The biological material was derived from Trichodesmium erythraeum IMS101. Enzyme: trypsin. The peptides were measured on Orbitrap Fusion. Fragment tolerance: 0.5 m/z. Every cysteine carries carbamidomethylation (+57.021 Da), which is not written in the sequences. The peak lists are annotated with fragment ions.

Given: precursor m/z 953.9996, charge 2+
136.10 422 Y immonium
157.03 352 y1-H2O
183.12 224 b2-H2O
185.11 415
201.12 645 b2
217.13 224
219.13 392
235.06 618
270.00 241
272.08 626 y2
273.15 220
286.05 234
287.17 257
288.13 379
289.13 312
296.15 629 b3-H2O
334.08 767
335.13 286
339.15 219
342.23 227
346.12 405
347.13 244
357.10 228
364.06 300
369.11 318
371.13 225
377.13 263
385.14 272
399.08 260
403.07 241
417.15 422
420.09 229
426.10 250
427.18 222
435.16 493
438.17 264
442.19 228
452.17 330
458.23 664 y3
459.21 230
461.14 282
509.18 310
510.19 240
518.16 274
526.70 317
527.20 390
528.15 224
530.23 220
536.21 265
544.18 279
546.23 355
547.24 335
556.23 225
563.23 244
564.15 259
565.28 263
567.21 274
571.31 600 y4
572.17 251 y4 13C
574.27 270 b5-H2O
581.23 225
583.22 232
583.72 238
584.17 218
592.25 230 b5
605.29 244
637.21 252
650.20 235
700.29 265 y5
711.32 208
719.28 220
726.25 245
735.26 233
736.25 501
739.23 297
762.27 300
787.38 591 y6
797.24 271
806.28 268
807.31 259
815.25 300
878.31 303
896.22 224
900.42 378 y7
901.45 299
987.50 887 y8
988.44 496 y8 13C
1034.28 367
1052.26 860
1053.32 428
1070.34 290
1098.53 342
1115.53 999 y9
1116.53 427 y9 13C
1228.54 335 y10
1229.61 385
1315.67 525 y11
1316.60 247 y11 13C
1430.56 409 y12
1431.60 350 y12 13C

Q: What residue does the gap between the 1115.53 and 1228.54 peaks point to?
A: The gap equals 113.01 and corresponds to leucine or isoleucine (L/I), which has a residue mass of 113.08.

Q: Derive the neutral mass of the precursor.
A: With 1.00728 as the proton mass, (m/z − 1.00728) × 2 = 1905.985 Da.

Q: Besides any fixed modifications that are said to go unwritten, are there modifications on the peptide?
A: None to report.

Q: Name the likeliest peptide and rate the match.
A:
#1 VTLYDSIQSLSEIWPR (0.99)

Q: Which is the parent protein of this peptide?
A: AMP-dependent synthetase and ligase (Tery_1829, Q114I9), residues 27 to 42.

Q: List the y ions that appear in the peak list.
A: y2, y3, y4, y5, y6, y7, y8, y9, y10, y11 and y12.